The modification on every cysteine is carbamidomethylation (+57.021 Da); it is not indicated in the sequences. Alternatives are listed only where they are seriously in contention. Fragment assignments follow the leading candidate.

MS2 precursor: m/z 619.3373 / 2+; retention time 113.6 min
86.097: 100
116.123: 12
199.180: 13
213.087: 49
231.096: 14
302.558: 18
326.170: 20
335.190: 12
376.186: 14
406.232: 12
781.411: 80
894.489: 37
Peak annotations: imm. L/I = 86.10, b2-H2O = 213.09, b2 = 231.10, b3-H2O = 326.17, y3 = 335.19, IDF internal = 376.19, y4 = 406.23, y7 = 781.41, y8 = 894.49
Possible sequences:
  ETLIDFLASTK 99%
Mods: none; Elemental formula: C56H92N12O19; Calculated mass: 1236.6602 Da; Mass error: -0.1 ppm; Cleavages seen: 5 of 10; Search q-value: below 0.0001; Residues whose order the peaks leave open: E1-T2, D5-L7, S9-K11

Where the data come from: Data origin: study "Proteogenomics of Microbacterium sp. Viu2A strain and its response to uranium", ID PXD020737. The sample derives from Microbacterium sp. Recorded for this sample: strain: Viu2A. Proteins were proteolysed with trypsin. The instrument used was Q Exactive HF.